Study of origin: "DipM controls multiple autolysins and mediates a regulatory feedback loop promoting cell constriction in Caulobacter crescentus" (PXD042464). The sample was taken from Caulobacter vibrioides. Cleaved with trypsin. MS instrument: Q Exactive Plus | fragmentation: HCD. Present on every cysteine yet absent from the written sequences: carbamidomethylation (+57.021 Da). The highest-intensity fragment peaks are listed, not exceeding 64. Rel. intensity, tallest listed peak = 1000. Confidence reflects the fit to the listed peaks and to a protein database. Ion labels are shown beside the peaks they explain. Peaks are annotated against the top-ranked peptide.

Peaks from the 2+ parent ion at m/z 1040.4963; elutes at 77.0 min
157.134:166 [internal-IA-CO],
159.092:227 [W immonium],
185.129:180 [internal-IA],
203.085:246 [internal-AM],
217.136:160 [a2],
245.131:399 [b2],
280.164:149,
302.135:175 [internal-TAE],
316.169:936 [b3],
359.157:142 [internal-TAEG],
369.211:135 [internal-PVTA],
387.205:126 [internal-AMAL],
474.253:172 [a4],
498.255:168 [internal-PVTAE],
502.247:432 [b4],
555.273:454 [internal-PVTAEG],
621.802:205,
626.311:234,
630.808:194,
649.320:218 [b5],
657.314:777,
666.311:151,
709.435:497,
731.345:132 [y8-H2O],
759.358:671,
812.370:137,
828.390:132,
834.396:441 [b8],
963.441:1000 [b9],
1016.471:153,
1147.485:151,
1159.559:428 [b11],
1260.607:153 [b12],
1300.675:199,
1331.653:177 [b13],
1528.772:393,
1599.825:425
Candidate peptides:
1) MIAWFGGAEPVTAEGAMALAS (highly likely, 90%)
Calculated mass: 2078.9805 Da
Mass error: -1.2 ppm
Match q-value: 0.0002
Protein's organism: Caulobacter vibrioides
Neutral mass: 2078.978 Da
Stretches of unproven order: M1-I2, G6-A8, P10-V11, E14-S21